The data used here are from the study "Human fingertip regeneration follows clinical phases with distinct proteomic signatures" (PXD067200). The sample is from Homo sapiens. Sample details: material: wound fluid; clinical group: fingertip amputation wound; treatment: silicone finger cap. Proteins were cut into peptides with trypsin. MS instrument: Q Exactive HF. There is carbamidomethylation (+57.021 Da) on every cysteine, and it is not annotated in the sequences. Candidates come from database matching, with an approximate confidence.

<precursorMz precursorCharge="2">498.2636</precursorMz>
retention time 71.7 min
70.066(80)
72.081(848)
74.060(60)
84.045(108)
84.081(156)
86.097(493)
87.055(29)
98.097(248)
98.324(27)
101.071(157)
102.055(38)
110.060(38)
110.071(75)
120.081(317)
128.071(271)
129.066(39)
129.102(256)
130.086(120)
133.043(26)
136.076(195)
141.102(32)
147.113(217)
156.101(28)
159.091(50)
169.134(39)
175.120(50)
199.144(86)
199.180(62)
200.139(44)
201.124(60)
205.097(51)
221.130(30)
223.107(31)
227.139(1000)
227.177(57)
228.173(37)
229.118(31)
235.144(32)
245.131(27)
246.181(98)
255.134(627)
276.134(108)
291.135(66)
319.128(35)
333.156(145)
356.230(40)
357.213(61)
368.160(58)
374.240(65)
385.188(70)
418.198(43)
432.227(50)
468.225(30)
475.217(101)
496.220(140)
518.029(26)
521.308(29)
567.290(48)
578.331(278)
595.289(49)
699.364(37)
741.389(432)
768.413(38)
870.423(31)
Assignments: 72.081 is immonium V | 84.045 is immonium E-H2O | 84.081 is immonium K-NH3 | 98.097 is a1 | 101.071 is immonium Q | 102.055 is immonium E | 120.081 is immonium F | 129.102 is y1-H2O | 130.086 is y1-NH3 | 136.076 is immonium Y | 147.113 is y1 | 205.097 is int GF | 227.139 is a2 | 228.173 is y2-H2O | 246.181 is y2 | 255.134 is b2 | 276.134 is int FQ | 333.156 is int GFQ | 356.230 is y3-H2O | 357.213 is y3-NH3 | 368.160 is int YGF | 374.240 is y3 | 418.198 is b3 | 432.227 is int GFQV | 475.217 is b4 | 496.220 is int YGFQ | 521.308 is y4 | 578.331 is y5 | 741.389 is y6
Sequence: [+26.0157]-VEYGFQVK (very likely, 90%)
Mods: an acetaldehyde adduct on the N-terminus; Mass error: +0.3 ppm; Bond coverage: 6 of 7; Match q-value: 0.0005; Measured neutral mass: 994.513 Da; Residues whose order the peaks leave open: V1-E2